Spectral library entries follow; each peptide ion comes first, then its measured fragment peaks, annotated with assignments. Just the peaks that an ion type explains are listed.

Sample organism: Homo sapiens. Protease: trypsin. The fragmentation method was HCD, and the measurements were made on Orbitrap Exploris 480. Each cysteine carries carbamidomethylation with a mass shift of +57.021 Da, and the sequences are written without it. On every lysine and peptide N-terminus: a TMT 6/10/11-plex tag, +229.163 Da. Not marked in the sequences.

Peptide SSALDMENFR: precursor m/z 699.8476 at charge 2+
112.087 (44) (imm(R-NH3))
120.081 (252) (imm(F))
158.092 (97) (y1-NH3)
175.119 (327) (y1)
219.080 (32) (int(DM-CO))
229.117 (18) (int(LD))
230.170 (450) (whole tag)
234.124 (80) (int(NF-CO))
244.093 (16) (int(EN))
247.075 (21) (int(DM))
261.091 (33) (int(ME))
262.118 (35) (int(NF))
289.208 (89) (a1)
305.159 (113) (y2-NH3)
317.202 (136) (b1)
322.186 (92) (y2)
375.134 (30) (int(MEN))
386.221 (16) (b2-H2O)
404.233 (120) (b2)
419.204 (107) (y3-NH3)
436.230 (225) (y3)
447.276 (71) (a3)
475.272 (233) (b3)
548.247 (16) (y4-NH3)
560.361 (43) (a4)
565.270 (61) (y4)
588.354 (158) (b4)
679.285 (43) (y5-NH3)
685.370 (23) (b5-H2O)
690.843 (98) (precursor-H2O++)
696.313 (831) (y5)
703.381 (1000) (b5)
794.314 (34) (y6-NH3)
811.337 (102) (y6)
834.422 (226) (b6)
924.431 (84) (y7)
935.464 (67) (a7)
945.458 (15) (b7-H2O)
963.464 (289) (b7)
995.459 (101) (y8)
1049.510 (43) (a8)
1077.510 (162) (b8)
1082.491 (167) (y9)
Est. probability: 99%

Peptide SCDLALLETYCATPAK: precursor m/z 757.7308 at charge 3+
133.043 (127) (imm(C(cam)))
136.076 (436) (imm(Y))
230.170 (551) (whole tag)
272.686 (110) (y3++)
333.122 (54) (int(CAT))
376.276 (458) (y1)
447.314 (166) (y2)
544.366 (1000) (y3)
592.259 (250) (b3)
645.417 (235) (y4)
698.438 (43) (y5-H2O)
705.343 (226) (b4)
716.454 (147) (y5)
776.383 (767) (b5)
861.464 (88) (a6)
876.485 (102) (y6)
889.465 (587) (b6)
1002.552 (132) (b7)
1131.592 (75) (b8)
1214.627 (54) (b9-H2O)
Est. probability: 99%

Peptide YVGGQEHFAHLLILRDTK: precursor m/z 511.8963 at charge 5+
110.071 (1000) (imm(H))
120.080 (754) (imm(F))
230.171 (463) (whole tag)
285.133 (86) (int(HF))
376.276 (474) (y1)
393.235 (220) (b1)
477.323 (99) (y2)
487.814 (241) (y6++)
498.304 (78) (int(ILRD))
500.757 (202) (b7++)
544.354 (518) (y7++)
549.326 (96) (b3)
574.289 (135) (b8++)
600.902 (135) (y8++)
609.809 (226) (b9++)
704.947 (126) (y10++)
778.482 (177) (y11++)
Est. probability: 99%

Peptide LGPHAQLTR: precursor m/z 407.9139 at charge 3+
110.071 (792) (imm(H))
112.087 (34) (imm(R-NH3))
158.093 (91) (y1-NH3)
175.119 (225) (y1)
200.103 (110) (int(AQ))
230.170 (377) (whole tag)
259.140 (71) (y2-NH3)
276.167 (62) (y2)
315.260 (46) (a1)
317.699 (120) (b4++)
343.253 (112) (b1)
372.222 (36) (y3-NH3)
372.279 (37) (a2)
389.251 (72) (y3)
400.275 (1000) (b2)
497.328 (125) (b3)
500.283 (83) (y4-NH3)
517.311 (132) (y4)
571.322 (41) (y5-NH3)
588.346 (310) (y5)
725.405 (50) (y6)
Est. probability: 99%

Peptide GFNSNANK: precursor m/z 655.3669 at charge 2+
230.170 (1000) (whole tag)
376.277 (232) (y1)
406.264 (96) (a2)
434.255 (128) (b2)
548.310 (147) (b3)
646.356 (121) (precursor-H2O++)
646.852 (290) (precursor-NH3++)
749.385 (135) (b5)
762.430 (130) (y5)
820.400 (124) (b6)
876.470 (119) (y6)
934.458 (128) (b7)
Est. probability: 95%

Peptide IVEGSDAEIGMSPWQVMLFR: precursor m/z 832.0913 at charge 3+
120.080 (40) (imm(F))
157.096 (39) (int(SP-CO))
158.092 (20) (y1-NH3)
159.076 (22) (int(EG-CO))
159.092 (79) (imm(W))
161.075 (29) (int(GM-CO))
171.113 (32) (int(IG))
175.119 (171) (y1)
185.091 (40) (int(SP))
187.071 (26) (int(EG))
189.070 (28) (int(GM))
201.087 (79) (int(AE))
219.080 (23) (int(MS))
228.134 (19) (int(QV))
230.170 (175) (whole tag)
245.132 (21) (int(ML))
256.144 (116) (int(PW-CO))
276.103 (42) (int(GMS))
284.139 (153) (int(PW))
305.161 (50) (y2-NH3)
315.145 (47) (int(WQ))
315.258 (70) (a1)
316.113 (28) (int(DAE))
322.186 (75) (y2)
343.254 (206) (b1)
359.175 (19) (int(QVM))
389.133 (21) (int(EGSD))
412.197 (202) (int(PWQ))
414.213 (19) (int(WQV))
418.245 (24) (y3-NH3)
435.273 (84) (y3)
442.321 (238) (b2)
511.266 (75) (int(PWQV))
538.784 (46) (y8++)
543.369 (19) (a3)
566.311 (160) (y4)
571.365 (238) (b3)
628.385 (127) (b4)
642.301 (38) (int(PWQVM))
665.378 (185) (y5)
687.427 (26) (a5)
697.411 (49) (b5-H2O)
715.415 (116) (b5)
776.408 (61) (y6-NH3)
793.437 (234) (y6)
812.438 (58) (b6-H2O)
830.444 (824) (b6)
873.488 (28) (a7)
901.481 (456) (b7)
979.519 (168) (y7)
1002.526 (158) (a8)
1012.516 (53) (b8-H2O)
1030.523 (1000) (b8)
1059.536 (22) (y8-NH3)
1076.569 (598) (y8)
1143.611 (95) (b9)
1163.602 (293) (y9)
1182.624 (21) (b10-H2O)
1200.632 (171) (b10)
1294.648 (105) (y10)
1331.672 (28) (b11)
1333.660 (37) (y11-H2O)
1351.663 (342) (y11)
1418.698 (29) (b12)
1464.750 (53) (y12)
Est. probability: 99%